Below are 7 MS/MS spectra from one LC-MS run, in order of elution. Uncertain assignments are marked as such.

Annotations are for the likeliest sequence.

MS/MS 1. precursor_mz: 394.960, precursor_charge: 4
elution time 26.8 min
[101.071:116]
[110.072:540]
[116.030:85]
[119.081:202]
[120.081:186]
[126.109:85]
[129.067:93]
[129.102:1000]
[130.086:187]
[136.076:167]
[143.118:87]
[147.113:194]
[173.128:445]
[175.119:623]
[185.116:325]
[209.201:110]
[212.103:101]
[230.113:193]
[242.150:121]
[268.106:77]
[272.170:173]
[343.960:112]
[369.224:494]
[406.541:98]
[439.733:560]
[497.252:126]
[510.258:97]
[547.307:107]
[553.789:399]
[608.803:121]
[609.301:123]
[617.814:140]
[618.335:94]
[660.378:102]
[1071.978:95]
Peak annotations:
175.119	y1 +R
272.170	y2 +P
369.224	y3 +P
185.116	y3++
439.733	y7++
497.252	y8++ +D
553.789	y9++ +L
617.814	y10++ +Q
230.113	b2 +TQ
608.803	y10-H2O++
609.301	y10-NH3++
212.103	b2-H2O
242.150	int(QL)
101.071	Q immonium
110.072	H immonium
Peptide: TQLQLDERSHPPR
Conf.: 0.99

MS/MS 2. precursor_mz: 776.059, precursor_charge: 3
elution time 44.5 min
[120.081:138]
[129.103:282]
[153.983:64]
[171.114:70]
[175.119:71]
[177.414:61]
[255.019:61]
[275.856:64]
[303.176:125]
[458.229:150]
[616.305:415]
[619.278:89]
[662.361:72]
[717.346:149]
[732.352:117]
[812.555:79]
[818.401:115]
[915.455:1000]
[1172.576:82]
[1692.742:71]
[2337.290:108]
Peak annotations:
175.119	y1 +R
303.176	y2 +Q
616.305	y5 +PSE
717.346	y6 +T
818.401	y7 +T
915.455	y8 +P
458.229	y8++
1172.576	y11 +GSL
619.278	b5-H2O
732.352	b6-H2O
120.081	F immonium
Peptide: ETDKYIKEFGSLPTTPSEQR
Conf.: 0.90

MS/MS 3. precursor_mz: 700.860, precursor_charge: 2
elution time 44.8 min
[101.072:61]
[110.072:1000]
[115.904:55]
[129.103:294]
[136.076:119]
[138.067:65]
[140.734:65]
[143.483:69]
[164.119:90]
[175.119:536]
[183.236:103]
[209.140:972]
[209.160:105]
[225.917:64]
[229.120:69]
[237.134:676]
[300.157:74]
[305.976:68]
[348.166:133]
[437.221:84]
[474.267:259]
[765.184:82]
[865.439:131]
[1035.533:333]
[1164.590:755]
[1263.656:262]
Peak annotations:
175.119	y1 +R
474.267	y4 +IAD
865.439	y7 +YID
1164.590	y10 +EAV
1263.656	y11 +V
237.134	b2 +HV
348.166	b3-H2O
209.140	a2
229.120	int(VE)
300.157	int(VEA)
110.072	H immonium
136.076	Y immonium
Peptide: HVEAVYIDIADR
Conf.: 0.99

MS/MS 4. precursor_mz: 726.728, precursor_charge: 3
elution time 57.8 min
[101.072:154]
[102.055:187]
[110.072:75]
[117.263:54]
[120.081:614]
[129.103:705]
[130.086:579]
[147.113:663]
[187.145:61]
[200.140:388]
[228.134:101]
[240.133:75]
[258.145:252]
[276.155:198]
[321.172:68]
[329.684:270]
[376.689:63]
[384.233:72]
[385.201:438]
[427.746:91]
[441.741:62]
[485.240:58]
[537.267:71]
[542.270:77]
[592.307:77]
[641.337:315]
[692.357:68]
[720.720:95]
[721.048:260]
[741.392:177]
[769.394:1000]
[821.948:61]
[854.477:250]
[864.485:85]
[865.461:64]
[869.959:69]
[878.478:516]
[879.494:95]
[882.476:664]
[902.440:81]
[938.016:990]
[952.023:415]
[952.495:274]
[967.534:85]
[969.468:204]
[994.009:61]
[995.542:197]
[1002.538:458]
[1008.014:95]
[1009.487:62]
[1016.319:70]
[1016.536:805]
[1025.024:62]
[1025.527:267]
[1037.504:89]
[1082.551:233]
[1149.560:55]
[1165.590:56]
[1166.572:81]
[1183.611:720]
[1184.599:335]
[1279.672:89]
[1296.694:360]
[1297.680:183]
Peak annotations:
147.113	y1 +K
276.155	y2 +E
537.267	y4 +NF
969.468	y7 +FRE
485.240	y7++
1082.551	y8 +L
1183.611	y9 +T
592.307	y9++
1296.694	y10 +L
228.134	b2 +NI
384.233	b3 +R
641.337	b5 +EQ
321.172	b5++
769.394	b6 +Q
385.201	b6++
882.476	b7 +I
441.741	b7++
878.478	b14++
952.023	b15++ +F
1016.536	b16++ +E
129.103	y1-H2O
130.086	y1-NH3
258.145	y2-H2O
1165.590	y9-H2O
1166.572	y9-NH3
1279.672	y10-NH3
376.689	b6-NH3++
865.461	b7-NH3
869.959	b14-NH3++
1008.014	b16-NH3++
200.140	a2
720.720	p-H2O+++
721.048	p-NH3+++
542.270	int(REQQ)
101.072	Q immonium
102.055	E immonium
120.081	F immonium
Peptide: NIREQQILTLFRENFEK
Conf.: 0.99

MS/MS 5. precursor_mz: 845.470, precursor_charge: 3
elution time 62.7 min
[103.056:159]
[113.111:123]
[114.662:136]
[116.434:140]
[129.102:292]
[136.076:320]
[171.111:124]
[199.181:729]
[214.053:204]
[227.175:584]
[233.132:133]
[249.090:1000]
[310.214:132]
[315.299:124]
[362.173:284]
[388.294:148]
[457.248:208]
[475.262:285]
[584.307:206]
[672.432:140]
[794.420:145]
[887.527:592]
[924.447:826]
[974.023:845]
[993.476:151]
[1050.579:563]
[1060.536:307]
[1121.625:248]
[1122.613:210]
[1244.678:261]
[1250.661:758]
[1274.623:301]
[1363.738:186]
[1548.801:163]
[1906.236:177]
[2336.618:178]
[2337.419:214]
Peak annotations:
388.294	y3 +LKK
672.432	y6 +NGI
887.527	y9 +SGA
1050.579	y10 +Y
1121.625	y11 +A
1250.661	y12 +E
1363.738	y13 +I
1548.801	y15 +NA
974.023	y19++
227.175	b2 +II
475.262	b4 +TM(ox)
129.102	y1-H2O
310.214	b3-H2O
457.248	b4-H2O
199.181	a2
171.111	int(GI)
249.090	int(TM(ox))
362.173	int(ITM(ox))
136.076	Y immonium
Peptide: IITM(ox)LPTSINAIEAYSGANGILKK
Conf.: 0.90

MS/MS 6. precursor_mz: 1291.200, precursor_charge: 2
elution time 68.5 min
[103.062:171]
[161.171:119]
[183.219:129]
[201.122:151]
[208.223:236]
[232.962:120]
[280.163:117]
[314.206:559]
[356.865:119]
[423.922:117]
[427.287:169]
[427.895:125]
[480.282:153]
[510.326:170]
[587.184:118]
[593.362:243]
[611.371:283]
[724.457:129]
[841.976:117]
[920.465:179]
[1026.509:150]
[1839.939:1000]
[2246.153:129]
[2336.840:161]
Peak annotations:
1839.939	y16
920.465	y16++
201.122	b2 +SL
314.206	b3 +L
427.287	b4 +L
510.326	b5-H2O
611.371	b6-H2O
724.457	b7-H2O
Peptide: SLLLTTIPQIGSTEWSETLHNLK
Conf.: 0.60

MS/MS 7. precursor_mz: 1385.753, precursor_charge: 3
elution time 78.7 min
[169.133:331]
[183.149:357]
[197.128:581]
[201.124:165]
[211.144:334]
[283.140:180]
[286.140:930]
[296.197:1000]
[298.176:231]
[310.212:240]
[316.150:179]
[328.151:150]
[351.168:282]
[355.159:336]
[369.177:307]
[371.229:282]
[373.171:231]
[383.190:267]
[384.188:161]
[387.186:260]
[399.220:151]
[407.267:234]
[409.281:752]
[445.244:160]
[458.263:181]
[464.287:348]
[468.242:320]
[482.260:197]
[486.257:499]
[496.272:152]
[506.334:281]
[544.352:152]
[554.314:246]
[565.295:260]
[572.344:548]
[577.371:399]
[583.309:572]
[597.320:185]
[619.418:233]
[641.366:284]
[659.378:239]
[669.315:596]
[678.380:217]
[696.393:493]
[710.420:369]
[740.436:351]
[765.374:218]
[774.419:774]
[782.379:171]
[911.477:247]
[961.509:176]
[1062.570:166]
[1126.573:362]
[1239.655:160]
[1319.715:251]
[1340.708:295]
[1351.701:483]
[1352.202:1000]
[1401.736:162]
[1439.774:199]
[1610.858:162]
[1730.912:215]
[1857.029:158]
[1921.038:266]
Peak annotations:
351.168	y3 +GM(ox)K
774.419	y7
911.477	y8 +H
1126.573	y10 +SQ
1239.655	y11 +L
1340.708	y12 +T
1439.774	y13 +V
1921.038	y18
1351.701	y26++
286.140	b3 +VAD
399.220	b4 +L
486.257	b5 +S
583.309	b6 +P
696.393	b7 +I
710.420	y7-CH4SO
1062.570	y10-CH4SO
1857.029	y18-CH4SO
1319.715	y26-CH4SO++
468.242	b5-H2O
565.295	b6-H2O
678.380	b7-H2O
371.229	a4
458.263	a5
283.140	int(PAN)
296.197	int(PVV)
298.176	int(LSP)
310.212	int(IPV)
316.150	int(DLS)
383.190	int(PVDA)
384.188	int(PANT)
387.186	int(ADLS)
407.267	int(PIPV)
409.281	int(IPVV)
482.260	int(PVDAV)
506.334	int(PIPVV)
572.344	int(PVVLY)
619.418	int(PIPVVL)
659.378	int(PVVLYS)
1352.202	y26++ isotope
Peptide: VADLSPIPVVLYSVPANTGLDLPVDAVVTLSQHPNIVGM(ox)K
Conf.: 0.90

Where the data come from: The biological material was derived from Homo sapiens. Conditions of this sample: run type: fraction series; material: kidney cortex biopsy, pooled; fraction: gel slice 17. Digestion: trypsin. Instrument = Q Exactive HF.